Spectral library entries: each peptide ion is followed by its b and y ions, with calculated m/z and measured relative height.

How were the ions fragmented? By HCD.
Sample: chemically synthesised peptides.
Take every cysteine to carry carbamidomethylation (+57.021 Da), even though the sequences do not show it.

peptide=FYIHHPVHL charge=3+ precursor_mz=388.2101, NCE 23
(132.10, 1200) [y(1)],(233.14, 1000) [y(4)²⁺],(269.16, 2200) [y(2)],(301.67, 1100) [y(5)²⁺],
(311.14, 1300) [b(2)],(349.67, 400) [b(5)²⁺],(368.23, 600) [y(3)],(370.20, 5601) [y(6)²⁺],
(426.75, 8599) [y(7)²⁺],(465.28, 3101) [y(4)],(508.28, 10000) [y(8)²⁺],(516.26, 1200) [b(8)²⁺],
(561.28, 400) [b(4)],(602.34, 2400) [y(5)],(698.34, 300) [b(5)],(739.40, 700) [y(6)],
(894.46, 300) [b(7)]

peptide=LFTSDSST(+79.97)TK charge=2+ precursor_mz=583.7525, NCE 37
(147.11, 6201) [y(1)],(248.16, 5698) [y(2)],(261.16, 10000) [b(2)],(362.21, 900) [b(3)],
(603.24, 3301) [y(5)],(718.27, 3701) [y(6)],(805.30, 5498) [y(7)],(906.35, 8301) [y(8)],
(1053.41, 1100) [y(9)]

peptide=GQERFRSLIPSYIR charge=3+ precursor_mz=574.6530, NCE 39
(175.12, 5000) [y(1)],(186.09, 1000) [b(2)],(288.20, 300) [y(2)],(318.18, 2100) [y(5)²⁺],
(387.70, 1500) [b(6)²⁺],(431.22, 800) [b(7)²⁺],(451.27, 600) [y(3)],(471.23, 400) [b(4)],
(487.76, 900) [b(8)²⁺],(538.30, 2100) [y(4)],(544.30, 1801) [b(9)²⁺],(552.83, 200) [y(9)²⁺],
(592.83, 200) [b(10)²⁺],(626.36, 600) [y(10)²⁺],(635.35, 10000) [y(5)],(636.35, 4800) [b(11)²⁺],
(717.88, 1600) [b(12)²⁺],(748.44, 800) [y(6)],(774.42, 400) [b(13)²⁺],(861.52, 400) [y(7)],
(948.55, 600) [y(8)]

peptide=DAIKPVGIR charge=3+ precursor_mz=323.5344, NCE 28
(175.12, 1300) [y(1)],(187.07, 1200) [b(2)],(271.18, 2100) [y(5)²⁺],(288.20, 600) [y(2)],
(300.16, 100) [b(3)],(335.22, 2400) [y(6)²⁺],(345.22, 6499) [y(3)],(391.77, 200) [y(7)²⁺],
(427.28, 300) [y(8)²⁺],(444.29, 1200) [y(4)],(525.30, 300) [b(5)],(541.35, 10000) [y(5)],
(669.44, 400) [y(6)]

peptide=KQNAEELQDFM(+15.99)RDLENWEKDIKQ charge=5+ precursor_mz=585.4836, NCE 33
(147.08, 10000) [y(1)],(221.62, 100) [b(4)²⁺],(257.16, 700) [b(2)],(275.17, 2700) [y(2)],
(286.15, 800) [b(5)²⁺],(316.19, 300) [y(5)²⁺],(350.67, 800) [b(6)²⁺],(371.20, 2300) [b(3)],
(380.71, 100) [y(6)²⁺],(388.26, 2400) [y(3)],(407.21, 500) [b(7)²⁺],(442.24, 4099) [b(4)],
(473.75, 500) [y(7)²⁺],(503.28, 700) [y(4)],(525.27, 500) [y(12)³⁺],(528.75, 200) [b(9)²⁺],
(530.77, 1000) [y(8)²⁺],(571.28, 4099) [b(5)],(574.28, 500) [y(13)³⁺],(595.30, 300) [y(9)²⁺],
(623.31, 1000) [y(14)³⁺],(631.38, 1600) [y(5)],(651.84, 300) [y(10)²⁺],(661.65, 3799) [y(15)³⁺],
(700.33, 8101) [b(6)],(704.33, 3501) [y(16)³⁺],(709.35, 400) [y(11)²⁺],(742.03, 1000) [y(17)³⁺],
(760.42, 1100) [y(6)],(785.04, 400) [y(18)³⁺],(787.40, 300) [y(12)²⁺],(813.41, 900) [b(7)],
(934.45, 400) [y(14)²⁺],(946.50, 400) [y(7)],(991.97, 600) [y(15)²⁺],(1056.50, 200) [b(9)],
(1060.54, 300) [y(8)],(1189.58, 100) [y(9)]

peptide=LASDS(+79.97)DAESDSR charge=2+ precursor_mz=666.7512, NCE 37
(175.12, 1500) [y(1)],(185.13, 4199) [b(2)],(262.15, 10000) [y(2)],(272.16, 400) [b(3)],
(377.18, 800) [y(3)],(464.21, 4800) [y(4)],(593.25, 4900) [y(5)],(664.29, 6401) [y(6)],
(779.32, 2500) [y(7)],(946.31, 800) [y(8)],(1148.37, 500) [y(10)]

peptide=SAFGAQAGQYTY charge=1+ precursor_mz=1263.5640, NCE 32
(159.08, 1686) [b(2)],(283.13, 3372) [y(2)],(306.14, 4045) [b(3)],(363.17, 7080) [b(4)],
(434.20, 10000) [b(5)],(446.19, 3372) [y(3)],(562.26, 5845) [b(6)],(574.25, 2360) [y(4)],
(631.27, 1798) [y(5)],(633.30, 7529) [b(7)],(690.32, 2810) [b(8)],(818.38, 2360) [b(9)]

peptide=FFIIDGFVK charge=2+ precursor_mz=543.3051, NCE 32
(147.11, 500) [y(1)],(246.18, 1300) [y(2)],(295.14, 5601) [b(2)],(393.25, 300) [y(3)],
(396.24, 200) [y(7)²⁺],(408.23, 500) [b(3)],(450.27, 2600) [y(4)],(565.30, 3301) [y(5)],
(678.38, 6499) [y(6)],(791.47, 10000) [y(7)],(938.53, 1899) [y(8)]

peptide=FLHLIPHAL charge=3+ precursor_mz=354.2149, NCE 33
(132.10, 1500) [y(1)],(199.61, 200) [b(3)²⁺],(203.14, 1100) [y(2)],(219.13, 100) [y(4)²⁺],
(261.16, 100) [b(2)],(340.20, 4099) [y(3)],(398.22, 10000) [b(3)],(400.74, 1801) [y(7)²⁺],
(437.25, 5698) [y(4)],(457.28, 200) [y(8)²⁺],(511.30, 1200) [b(4)],(550.33, 600) [y(5)],
(624.39, 600) [b(5)],(663.42, 300) [y(6)]

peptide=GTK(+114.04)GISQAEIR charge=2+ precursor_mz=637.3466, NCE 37
(159.08, 100) [b(2)],(175.12, 1100) [y(1)],(288.20, 1801) [y(2)],(401.21, 1000) [b(3)],
(417.25, 400) [y(3)],(458.24, 200) [b(4)],(488.28, 900) [y(4)],(558.31, 400) [y(9)²⁺],
(571.32, 300) [b(5)],(616.34, 1000) [y(5)],(703.37, 6001) [y(6)],(816.46, 2100) [y(7)],
(873.48, 10000) [y(8)],(1115.62, 600) [y(9)]

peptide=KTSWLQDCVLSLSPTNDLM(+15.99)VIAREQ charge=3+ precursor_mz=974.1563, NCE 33
(147.08, 1700) [y(1)],(159.09, 1200) [b(3)²⁺],(230.15, 500) [b(2)],(276.12, 500) [y(2)],
(317.18, 400) [b(3)],(372.71, 200) [b(6)²⁺],(430.22, 200) [b(7)²⁺],(432.22, 5000) [y(3)],
(488.27, 400) [y(8)²⁺],(503.26, 10000) [b(4)],(510.23, 700) [b(8)²⁺],(545.78, 1200) [y(9)²⁺],
(559.77, 800) [b(9)²⁺],(602.80, 200) [y(10)²⁺],(616.35, 9199) [b(5)],(659.83, 1200) [b(11)²⁺],
(701.85, 5298) [y(12)²⁺],(715.41, 5000) [y(6)],(744.40, 1300) [b(6)],(745.37, 1500) [y(13)²⁺],
(759.88, 600) [b(13)²⁺],(808.41, 100) [b(14)²⁺],(845.43, 200) [y(15)²⁺],(859.43, 1500) [b(7)],
(862.45, 3501) [y(7)],(973.47, 200) [b(17)²⁺],(975.53, 1899) [y(8)],(1019.46, 1500) [b(8)],
(1090.56, 1600) [y(9)],(1103.53, 300) [b(19)²⁺],(1118.53, 3201) [b(9)],(1204.60, 1300) [y(10)],
(1231.61, 1801) [b(10)],(1302.64, 200) [y(22)²⁺],(1305.65, 600) [y(11)],(1318.65, 800) [b(11)],
(1402.70, 2100) [y(12)],(1431.73, 300) [b(12)],(1489.73, 300) [y(13)],(1518.76, 200) [b(13)]

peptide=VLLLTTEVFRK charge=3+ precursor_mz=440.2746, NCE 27
(147.11, 200) [y(1)],(213.16, 4099) [b(2)],(275.18, 200) [y(4)²⁺],(303.21, 300) [y(2)],
(326.24, 600) [b(3)],(339.70, 100) [y(5)²⁺],(390.22, 1100) [y(6)²⁺],(440.75, 4600) [y(7)²⁺],
(450.28, 1300) [y(3)],(497.29, 5000) [y(8)²⁺],(549.35, 1801) [y(4)],(553.83, 10000) [y(9)²⁺],
(610.37, 3401) [y(10)²⁺],(678.39, 2100) [y(5)],(779.44, 3201) [y(6)],(880.49, 6699) [y(7)],
(993.57, 1600) [y(8)]

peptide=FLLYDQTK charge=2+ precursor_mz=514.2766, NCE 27
(248.16, 200) [y(2)],(261.16, 3799) [b(2)],(374.24, 400) [b(3)],(376.22, 300) [y(3)],
(384.20, 400) [y(6)²⁺],(491.25, 1000) [y(4)],(654.31, 3701) [y(5)],(767.39, 10000) [y(6)],
(880.48, 1100) [y(7)]